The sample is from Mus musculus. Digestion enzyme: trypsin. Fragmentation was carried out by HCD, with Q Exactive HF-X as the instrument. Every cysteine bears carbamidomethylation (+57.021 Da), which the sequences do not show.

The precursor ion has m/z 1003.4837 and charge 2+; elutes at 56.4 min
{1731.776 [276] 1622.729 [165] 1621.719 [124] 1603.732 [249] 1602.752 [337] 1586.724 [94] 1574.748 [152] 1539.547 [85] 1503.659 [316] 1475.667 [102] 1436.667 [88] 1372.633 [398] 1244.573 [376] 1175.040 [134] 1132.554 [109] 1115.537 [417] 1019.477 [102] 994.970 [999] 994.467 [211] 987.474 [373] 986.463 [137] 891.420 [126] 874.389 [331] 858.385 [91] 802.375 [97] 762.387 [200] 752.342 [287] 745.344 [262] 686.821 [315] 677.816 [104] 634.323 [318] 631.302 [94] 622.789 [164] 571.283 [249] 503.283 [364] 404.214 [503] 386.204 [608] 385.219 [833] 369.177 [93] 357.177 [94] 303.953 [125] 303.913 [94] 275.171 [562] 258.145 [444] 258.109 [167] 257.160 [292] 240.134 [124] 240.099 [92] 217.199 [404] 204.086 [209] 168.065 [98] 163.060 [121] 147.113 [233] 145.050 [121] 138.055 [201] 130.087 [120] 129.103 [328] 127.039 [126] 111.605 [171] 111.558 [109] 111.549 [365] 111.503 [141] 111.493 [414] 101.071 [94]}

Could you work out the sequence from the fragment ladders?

The precursor ion (m/z 1003.4837, charge 2+) has a neutral mass of 2004.953 Da.

Reading the y ions from the C-terminus, with water plus a proton (19.018) as the start:
y1 147.113: +128.095 = K
y2 275.171: +128.058 = Q
y3 404.214: +129.043 = E
y4 503.283: +99.069 = V
y5 634.323: +131.040 = M
y6 762.387: +128.064 = Q
y7 891.420: +129.033 = E
y8 1019.477: +128.057 = Q
y9 1132.554: +113.077 = L/I
y 1621.719: +489.165 = a gap, left open
Difference between MH+ and the last y ion: 384.24 = a gap, left open

Stepping through the b ions from the N-terminus, beginning from a proton (1.007):
b 385.219: +384.212 = a gap, left open
b 571.283: +186.064 = a gap, perhaps W, or A + D, or E + G
b 745.344: +174.061 = maybe S + S
b 874.389: +129.045 = E
b 987.474: +113.085 = L/I
b 1115.537: +128.063 = Q
b 1244.573: +129.036 = E
b 1372.633: +128.060 = Q
b 1503.659: +131.026 = M
b 1731.776: +228.117 = a gap, perhaps D + L/I, or E + V
MH+ - H2O - last b ion: 256.17 = maybe K + K

These singly charged ions give only part of the sequence: [384.212 Da][186.064 Da][174.061 Da]ELQEQMVEQK. Any L could be I.

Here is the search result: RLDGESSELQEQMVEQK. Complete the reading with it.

384.212 Da is RLD, whose residues add up to 384.212.
186.064 Da is GE, whose residues add up to 186.064.
174.061 Da is SS, whose residues add up to 174.064.
Peptide mass: 2004.942 Da (calculated).

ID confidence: 0.99
Interpreted peaks: 101.071 [Imm-Q], 129.103 [y1-H2O], 130.087 [y1-NH3], 147.113 [y1], 240.099 [internal QE-H2O], 257.160 [y2-H2O], 258.109 [internal QE], 258.145 [y2-NH3], 275.171 [y2], 357.177 [internal VEQ], 385.219 [b3], 386.204 [y3-H2O], 404.214 [y3], 503.283 [y4], 571.283 [b5], 622.789 [b11^2+], 631.302 [y10^2+], 634.323 [y5], 677.816 [b12-H2O^2+], 686.821 [b12^2+], 745.344 [b7], 752.342 [b13^2+], 762.387 [y6], 802.375 [y14-H2O^2+], 874.389 [b8], 891.420 [y7], 987.474 [b9], 994.467 [p-H2O^2+], 994.970 [p-NH3^2+], 1019.477 [y8], 1115.537 [b10], 1132.554 [y9], 1244.573 [b11], 1372.633 [b12], 1503.659 [b13], 1574.748 [a14], 1602.752 [b14], 1603.732 [y14-H2O], 1621.719 [y14], 1622.729 [y14 13C], 1731.776 [b15]